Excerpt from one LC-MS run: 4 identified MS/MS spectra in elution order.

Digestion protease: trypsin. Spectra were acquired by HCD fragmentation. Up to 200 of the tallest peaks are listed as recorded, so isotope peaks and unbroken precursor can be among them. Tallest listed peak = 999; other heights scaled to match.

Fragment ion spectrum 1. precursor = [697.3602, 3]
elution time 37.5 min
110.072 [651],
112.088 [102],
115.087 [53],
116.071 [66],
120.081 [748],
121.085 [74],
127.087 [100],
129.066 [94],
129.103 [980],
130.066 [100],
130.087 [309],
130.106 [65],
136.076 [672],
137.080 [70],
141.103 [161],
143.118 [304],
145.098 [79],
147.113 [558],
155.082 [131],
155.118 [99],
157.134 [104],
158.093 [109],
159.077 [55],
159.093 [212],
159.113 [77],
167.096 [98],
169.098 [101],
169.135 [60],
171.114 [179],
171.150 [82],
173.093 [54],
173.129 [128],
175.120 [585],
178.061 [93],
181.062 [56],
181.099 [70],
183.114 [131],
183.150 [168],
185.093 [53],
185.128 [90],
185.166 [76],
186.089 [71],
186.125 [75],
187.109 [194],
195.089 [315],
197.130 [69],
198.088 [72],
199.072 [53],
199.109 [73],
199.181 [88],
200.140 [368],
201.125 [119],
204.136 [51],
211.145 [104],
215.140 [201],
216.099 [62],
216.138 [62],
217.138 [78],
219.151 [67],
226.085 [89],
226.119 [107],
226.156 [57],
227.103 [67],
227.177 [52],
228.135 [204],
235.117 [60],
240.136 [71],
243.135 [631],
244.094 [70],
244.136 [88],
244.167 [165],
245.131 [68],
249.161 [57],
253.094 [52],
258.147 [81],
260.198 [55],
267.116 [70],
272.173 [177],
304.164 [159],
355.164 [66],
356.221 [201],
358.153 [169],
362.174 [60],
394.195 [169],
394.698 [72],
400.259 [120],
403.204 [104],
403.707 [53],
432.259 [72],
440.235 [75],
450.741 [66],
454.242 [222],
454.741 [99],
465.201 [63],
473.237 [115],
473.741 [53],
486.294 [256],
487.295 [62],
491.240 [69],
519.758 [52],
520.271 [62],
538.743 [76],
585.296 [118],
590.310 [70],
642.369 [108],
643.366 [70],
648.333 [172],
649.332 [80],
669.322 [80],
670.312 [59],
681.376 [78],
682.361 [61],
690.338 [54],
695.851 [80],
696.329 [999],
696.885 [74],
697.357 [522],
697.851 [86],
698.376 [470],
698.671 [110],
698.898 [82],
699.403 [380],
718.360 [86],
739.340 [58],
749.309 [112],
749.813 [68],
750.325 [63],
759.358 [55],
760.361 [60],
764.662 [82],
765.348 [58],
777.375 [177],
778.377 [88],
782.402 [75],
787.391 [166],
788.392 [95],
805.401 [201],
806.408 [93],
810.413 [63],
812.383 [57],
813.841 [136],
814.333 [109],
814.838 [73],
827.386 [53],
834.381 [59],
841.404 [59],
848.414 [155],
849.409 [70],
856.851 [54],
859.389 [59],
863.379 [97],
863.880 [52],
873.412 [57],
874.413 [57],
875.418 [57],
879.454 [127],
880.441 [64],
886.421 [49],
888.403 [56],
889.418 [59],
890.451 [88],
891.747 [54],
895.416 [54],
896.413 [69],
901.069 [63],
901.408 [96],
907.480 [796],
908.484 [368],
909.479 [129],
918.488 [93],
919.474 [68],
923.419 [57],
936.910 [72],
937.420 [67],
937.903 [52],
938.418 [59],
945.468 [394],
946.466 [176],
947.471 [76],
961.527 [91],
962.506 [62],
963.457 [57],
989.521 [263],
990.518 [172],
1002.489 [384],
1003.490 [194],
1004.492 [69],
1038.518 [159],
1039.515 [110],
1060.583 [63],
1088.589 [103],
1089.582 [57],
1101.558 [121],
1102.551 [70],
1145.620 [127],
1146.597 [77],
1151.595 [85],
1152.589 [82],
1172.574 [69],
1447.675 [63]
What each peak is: 112.09 (immonium R-NH3), 136.08 (immonium Y), 137.08 (immonium Y isotope), 158.09 (y1-NH3), 175.12 (y1), 226.12 (int GPA), 228.14 (int AVG), 240.14 (int GLS-H2O), 258.15 (int GLS), 355.16 (int GPAE), 394.20 (b7-H2O++), 394.70 (b7-H2O++ isotope), 403.20 (b7++), 403.71 (b7++ isotope), 432.26 (y4), 450.74 (b8-H2O++), 473.24 (y9++), 473.74 (y9++ isotope), 491.24 (b4), 590.31 (b5), 648.33 (y6), 649.33 (y6 isotope), 718.36 (b6), 759.36 (y7-H2O), 777.38 (y7), 778.38 (y7 isotope), 787.39 (b7-H2O), 788.39 (b7-H2O isotope), 805.40 (b7), 806.41 (b7 isotope), 848.41 (y8), 918.49 (b8), 945.47 (y9), 946.47 (y9 isotope), 947.47 (y9 2nd isotope), 961.53 (a9), 989.52 (b9), 990.52 (b9 isotope), 1002.49 (y10), 1003.49 (y10 isotope), 1004.49 (y10 2nd isotope), 1088.59 (b10), 1101.56 (y11), 1145.62 (b11)
Call: RGYNVQSLAVGPAESEGLSR [secure]
Modified residues: none
Formula: C88H144N28O31
Neutral mass: 2089.059 Da

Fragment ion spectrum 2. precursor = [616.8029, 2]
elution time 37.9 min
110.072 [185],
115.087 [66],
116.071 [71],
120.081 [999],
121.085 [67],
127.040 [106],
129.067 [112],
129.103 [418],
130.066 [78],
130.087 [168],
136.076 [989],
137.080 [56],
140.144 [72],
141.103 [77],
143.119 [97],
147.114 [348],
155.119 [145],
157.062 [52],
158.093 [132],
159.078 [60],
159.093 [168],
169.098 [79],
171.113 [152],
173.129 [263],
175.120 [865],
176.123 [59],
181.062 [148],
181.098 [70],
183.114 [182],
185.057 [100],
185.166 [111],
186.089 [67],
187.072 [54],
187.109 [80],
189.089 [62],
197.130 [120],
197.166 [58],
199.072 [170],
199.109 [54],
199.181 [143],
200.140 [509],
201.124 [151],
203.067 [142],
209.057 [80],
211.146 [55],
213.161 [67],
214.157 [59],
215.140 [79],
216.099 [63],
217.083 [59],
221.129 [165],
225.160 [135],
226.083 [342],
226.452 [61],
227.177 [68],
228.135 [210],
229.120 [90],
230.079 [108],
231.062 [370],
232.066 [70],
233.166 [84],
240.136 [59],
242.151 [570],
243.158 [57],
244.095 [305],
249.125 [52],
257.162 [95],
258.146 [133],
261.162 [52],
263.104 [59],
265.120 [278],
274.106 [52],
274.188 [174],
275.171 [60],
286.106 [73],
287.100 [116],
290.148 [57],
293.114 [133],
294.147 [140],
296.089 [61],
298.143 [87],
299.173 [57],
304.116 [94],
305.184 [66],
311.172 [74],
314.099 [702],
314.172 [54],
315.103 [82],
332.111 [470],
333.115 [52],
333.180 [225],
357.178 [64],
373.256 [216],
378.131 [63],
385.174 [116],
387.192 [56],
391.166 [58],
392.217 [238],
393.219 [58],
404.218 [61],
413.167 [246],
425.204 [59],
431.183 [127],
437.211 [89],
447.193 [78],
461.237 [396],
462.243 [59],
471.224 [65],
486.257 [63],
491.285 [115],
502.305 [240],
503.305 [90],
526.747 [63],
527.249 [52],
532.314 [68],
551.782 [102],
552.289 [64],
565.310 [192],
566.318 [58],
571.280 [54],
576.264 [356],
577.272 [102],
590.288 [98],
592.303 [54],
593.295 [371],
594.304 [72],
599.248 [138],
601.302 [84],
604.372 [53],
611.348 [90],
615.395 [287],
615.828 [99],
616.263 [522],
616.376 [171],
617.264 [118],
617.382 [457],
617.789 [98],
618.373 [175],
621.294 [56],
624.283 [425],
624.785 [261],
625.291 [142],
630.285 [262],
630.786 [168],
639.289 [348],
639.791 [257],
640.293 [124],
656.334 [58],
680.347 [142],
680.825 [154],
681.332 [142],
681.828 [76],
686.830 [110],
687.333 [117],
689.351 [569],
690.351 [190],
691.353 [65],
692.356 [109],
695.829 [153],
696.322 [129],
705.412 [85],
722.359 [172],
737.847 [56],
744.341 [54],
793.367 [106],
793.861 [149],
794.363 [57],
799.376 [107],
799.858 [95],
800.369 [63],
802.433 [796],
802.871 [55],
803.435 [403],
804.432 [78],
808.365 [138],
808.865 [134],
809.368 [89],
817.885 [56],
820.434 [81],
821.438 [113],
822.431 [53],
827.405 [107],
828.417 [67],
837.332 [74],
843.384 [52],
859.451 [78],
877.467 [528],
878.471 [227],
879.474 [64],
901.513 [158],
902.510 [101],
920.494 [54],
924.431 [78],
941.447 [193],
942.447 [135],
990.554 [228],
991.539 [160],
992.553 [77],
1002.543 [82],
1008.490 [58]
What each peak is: 129.10 (y1-H2O), 130.09 (y1-NH3), 147.11 (y1), 186.09 (int GAG), 203.07 (a2), 231.06 (b2), 232.07 (b2 isotope), 244.10 (int DGA), 258.15 (y2-H2O), 304.12 (a3), 314.10 (b3-H2O), 315.10 (b3-H2O isotope), 332.11 (b3), 333.12 (b3 isotope), 333.18 (y3), 357.18 (int LDGA), 387.19 (y4-NH3), 404.22 (y4), 413.17 (b4-H2O), 431.18 (b4), 461.24 (y5), 462.24 (y5 isotope), 576.26 (y6), 577.27 (y6 isotope), 689.35 (y7), 690.35 (y7 isotope), 691.35 (y7 2nd isotope), 802.43 (y8), 803.44 (y8 isotope), 804.43 (y8 2nd isotope), 1002.54 (y10)
Call: DDTVILDGAGEK [secure]
Modified residues: none
Formula: C51H85N13O22
Neutral mass: 1231.591 Da
Likely also present: GAIIGDTIVSGTK/2 at m/z 616.35, with 129.07 (b2), 242.15 (b3), 305.18 (y3), 392.22 (y4), 491.29 (y5), 604.37 (y6), 877.47 (y9), 990.55 (y10)

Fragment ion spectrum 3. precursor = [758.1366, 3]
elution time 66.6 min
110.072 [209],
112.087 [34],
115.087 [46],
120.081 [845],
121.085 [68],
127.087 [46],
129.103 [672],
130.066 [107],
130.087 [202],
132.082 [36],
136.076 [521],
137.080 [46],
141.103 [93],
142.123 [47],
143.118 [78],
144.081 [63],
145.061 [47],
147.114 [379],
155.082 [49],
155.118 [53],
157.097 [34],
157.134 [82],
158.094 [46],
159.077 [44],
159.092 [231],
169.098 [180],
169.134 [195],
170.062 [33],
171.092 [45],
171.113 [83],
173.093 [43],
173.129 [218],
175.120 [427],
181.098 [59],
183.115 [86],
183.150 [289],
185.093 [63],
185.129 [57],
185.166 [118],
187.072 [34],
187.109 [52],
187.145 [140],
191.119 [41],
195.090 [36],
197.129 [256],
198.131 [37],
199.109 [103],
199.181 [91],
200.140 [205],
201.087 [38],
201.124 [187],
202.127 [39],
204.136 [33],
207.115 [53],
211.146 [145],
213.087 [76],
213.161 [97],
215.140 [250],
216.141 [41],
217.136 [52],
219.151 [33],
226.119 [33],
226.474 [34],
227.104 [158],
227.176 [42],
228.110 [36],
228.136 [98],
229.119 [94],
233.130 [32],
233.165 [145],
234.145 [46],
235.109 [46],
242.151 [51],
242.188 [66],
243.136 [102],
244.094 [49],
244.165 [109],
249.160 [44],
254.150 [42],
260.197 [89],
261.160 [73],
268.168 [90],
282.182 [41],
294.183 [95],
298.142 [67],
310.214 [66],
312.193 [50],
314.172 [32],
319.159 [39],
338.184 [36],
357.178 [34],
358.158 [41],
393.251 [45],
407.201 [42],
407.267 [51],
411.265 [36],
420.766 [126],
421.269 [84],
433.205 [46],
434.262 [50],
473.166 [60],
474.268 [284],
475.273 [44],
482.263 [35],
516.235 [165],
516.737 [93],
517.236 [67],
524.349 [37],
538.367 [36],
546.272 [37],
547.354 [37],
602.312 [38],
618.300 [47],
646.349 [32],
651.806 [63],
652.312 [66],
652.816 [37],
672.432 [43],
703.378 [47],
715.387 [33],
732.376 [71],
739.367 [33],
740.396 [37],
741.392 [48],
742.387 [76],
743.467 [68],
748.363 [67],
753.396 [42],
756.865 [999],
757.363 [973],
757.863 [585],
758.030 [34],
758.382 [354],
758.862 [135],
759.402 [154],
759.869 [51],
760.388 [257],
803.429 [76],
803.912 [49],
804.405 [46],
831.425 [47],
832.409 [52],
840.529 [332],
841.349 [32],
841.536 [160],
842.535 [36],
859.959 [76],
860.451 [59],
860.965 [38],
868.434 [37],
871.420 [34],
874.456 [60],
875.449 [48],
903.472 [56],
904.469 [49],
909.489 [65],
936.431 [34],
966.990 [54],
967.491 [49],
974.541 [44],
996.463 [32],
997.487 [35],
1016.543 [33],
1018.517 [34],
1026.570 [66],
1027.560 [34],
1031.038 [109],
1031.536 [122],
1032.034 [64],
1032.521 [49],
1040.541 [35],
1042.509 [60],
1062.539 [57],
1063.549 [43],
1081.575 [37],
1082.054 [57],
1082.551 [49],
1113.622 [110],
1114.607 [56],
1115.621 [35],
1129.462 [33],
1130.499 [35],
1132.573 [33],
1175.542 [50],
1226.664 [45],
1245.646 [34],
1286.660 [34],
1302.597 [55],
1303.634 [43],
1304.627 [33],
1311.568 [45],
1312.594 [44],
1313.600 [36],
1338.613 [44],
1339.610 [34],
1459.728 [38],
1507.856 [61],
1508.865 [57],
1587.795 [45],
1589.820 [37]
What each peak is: 129.10 (y1-H2O), 130.09 (y1-NH3), 147.11 (y1), 169.13 (a2), 197.13 (b2), 198.13 (b2 isotope), 234.15 (y2), 310.21 (b3), 393.25 (b4-H2O), 411.27 (b4), 420.77 (y8++), 421.27 (y8++ isotope), 434.26 (y4), 524.35 (b5), 547.35 (y5), 743.47 (y7), 840.53 (y8), 841.54 (y8 isotope), 842.54 (y8 2nd isotope), 1113.62 (y11)
Call: VPITIIKPIALSGEPPVLSLSK [probable]
Modified residues: none
Formula: C107H186N24O29
Neutral mass: 2271.388 Da

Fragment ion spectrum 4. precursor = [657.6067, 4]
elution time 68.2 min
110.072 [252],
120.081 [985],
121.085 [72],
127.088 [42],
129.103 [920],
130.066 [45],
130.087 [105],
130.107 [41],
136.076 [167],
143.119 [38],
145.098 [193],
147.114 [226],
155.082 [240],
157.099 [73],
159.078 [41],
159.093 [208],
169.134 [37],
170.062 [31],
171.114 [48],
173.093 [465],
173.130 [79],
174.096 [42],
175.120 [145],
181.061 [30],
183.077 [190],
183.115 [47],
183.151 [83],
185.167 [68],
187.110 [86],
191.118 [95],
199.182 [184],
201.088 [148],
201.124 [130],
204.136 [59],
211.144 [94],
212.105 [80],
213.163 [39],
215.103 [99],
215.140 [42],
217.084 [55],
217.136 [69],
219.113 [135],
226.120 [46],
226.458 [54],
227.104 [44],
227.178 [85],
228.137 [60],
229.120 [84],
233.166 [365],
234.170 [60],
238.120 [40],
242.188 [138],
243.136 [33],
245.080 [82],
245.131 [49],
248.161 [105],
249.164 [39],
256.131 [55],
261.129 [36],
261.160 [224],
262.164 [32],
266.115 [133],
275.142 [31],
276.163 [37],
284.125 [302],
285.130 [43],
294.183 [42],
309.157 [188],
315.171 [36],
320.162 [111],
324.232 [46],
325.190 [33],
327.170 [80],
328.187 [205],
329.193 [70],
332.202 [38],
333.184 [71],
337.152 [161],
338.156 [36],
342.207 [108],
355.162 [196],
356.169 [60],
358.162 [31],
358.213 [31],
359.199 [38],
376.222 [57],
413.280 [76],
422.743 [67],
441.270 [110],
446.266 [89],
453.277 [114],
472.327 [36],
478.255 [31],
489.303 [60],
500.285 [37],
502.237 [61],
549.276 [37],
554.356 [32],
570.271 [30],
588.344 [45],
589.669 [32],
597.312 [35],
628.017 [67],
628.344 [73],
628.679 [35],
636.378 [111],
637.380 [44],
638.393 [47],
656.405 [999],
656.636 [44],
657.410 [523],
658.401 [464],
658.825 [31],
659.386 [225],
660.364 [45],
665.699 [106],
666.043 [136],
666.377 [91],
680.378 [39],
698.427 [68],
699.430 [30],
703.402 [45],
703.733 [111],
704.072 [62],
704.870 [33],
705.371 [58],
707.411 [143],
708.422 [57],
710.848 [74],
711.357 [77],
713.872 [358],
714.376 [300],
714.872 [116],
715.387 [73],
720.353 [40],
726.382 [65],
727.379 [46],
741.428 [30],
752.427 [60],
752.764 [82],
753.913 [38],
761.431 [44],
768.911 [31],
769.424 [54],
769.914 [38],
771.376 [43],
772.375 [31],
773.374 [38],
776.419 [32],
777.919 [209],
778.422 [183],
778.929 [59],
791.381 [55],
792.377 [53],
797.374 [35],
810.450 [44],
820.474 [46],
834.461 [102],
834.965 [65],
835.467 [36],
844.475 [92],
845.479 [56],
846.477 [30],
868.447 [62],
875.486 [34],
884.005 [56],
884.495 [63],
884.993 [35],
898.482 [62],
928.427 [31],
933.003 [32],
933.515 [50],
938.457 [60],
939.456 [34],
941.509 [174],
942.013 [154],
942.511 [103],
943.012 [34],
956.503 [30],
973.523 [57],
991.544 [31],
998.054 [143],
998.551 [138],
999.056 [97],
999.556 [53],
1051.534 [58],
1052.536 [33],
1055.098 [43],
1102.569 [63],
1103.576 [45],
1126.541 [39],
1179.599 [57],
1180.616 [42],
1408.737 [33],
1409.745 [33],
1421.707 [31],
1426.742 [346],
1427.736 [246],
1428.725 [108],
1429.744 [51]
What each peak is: 110.07 (immonium H), 120.08 (immonium F), 121.09 (immonium F isotope), 129.10 (y1-H2O), 130.09 (y1-NH3), 130.11 (y1-H2O isotope), 147.11 (y1), 173.09 (a2), 174.10 (a2 isotope), 183.08 (b2-H2O), 185.17 (int VL-CO), 187.11 (int DV-CO), 191.12 (int AF-CO), 199.18 (int LL-CO), 201.09 (b2), 201.12 (int LD-CO), 212.11 (int PN), 213.16 (int VL), 215.10 (int DV), 215.14 (int LE-CO), 219.11 (int AF), 227.18 (int LL), 228.14 (int NL), 229.12 (int LD), 233.17 (int FL-CO), 234.17 (int FL-CO isotope), 242.19 (int LK), 243.14 (int LE), 248.16 (y2), 249.16 (y2 isotope), 261.16 (int FL), 262.16 (int FL isotope), 284.13 (b3-H2O), 285.13 (b3-H2O isotope), 320.16 (int TAF), 325.19 (int PNL), 328.19 (int LDV), 329.19 (int LDV isotope), 332.20 (int AFL), 342.21 (int LLD), 355.16 (b4-H2O), 356.17 (b4-H2O isotope), 358.21 (y3-H2O), 359.20 (y3-NH3), 376.22 (y3), 422.74 (y7++), 441.27 (int LLDV), 478.26 (y8-H2O++), 489.30 (y4), 502.24 (b5-H2O), 589.67 (y15+++), 628.02 (y16+++), 636.38 (y5), 637.38 (y5 isotope), 665.70 (y17+++), 703.40 (y18+++), 703.73 (y18+++ isotope), 704.07 (y18+++ 2nd isotope), 704.87 (y12-H2O++), 705.37 (y12-NH3++), 707.41 (y6), 713.87 (y12++), 714.38 (y12++ isotope), 714.87 (y12++ 2nd isotope), 752.43 (y19+++), 752.76 (y19+++ isotope), 768.91 (y13-H2O++), 769.42 (y13-NH3++), 777.92 (y13++), 778.42 (y13++ isotope), 778.93 (y13++ 2nd isotope), 834.46 (y14++), 834.97 (y14++ isotope), 835.47 (y14++ 2nd isotope), 844.48 (y7), 845.48 (y7 isotope), 846.48 (y7 2nd isotope), 875.49 (y15-NH3++), 884.01 (y15++), 933.00 (y16-NH3++), 941.51 (y16++), 942.01 (y16++ isotope), 942.51 (y16++ 2nd isotope), 943.01 (y16++ 3rd isotope), 956.50 (y8-NH3), 973.52 (y8), 998.05 (y17++), 998.55 (y17++ isotope), 999.06 (y17++ 2nd isotope), 999.56 (y17++ 3rd isotope), 1102.57 (y9), 1103.58 (y9 isotope), 1408.74 (y12-H2O), 1409.75 (y12-H2O isotope), 1426.74 (y12), 1427.74 (y12 isotope)
Call: EATAFLLDVLKPNLEEHAFLQTK [secure]
Modified residues: none
Formula: C121H191N29O36
Neutral mass: 2626.398 Da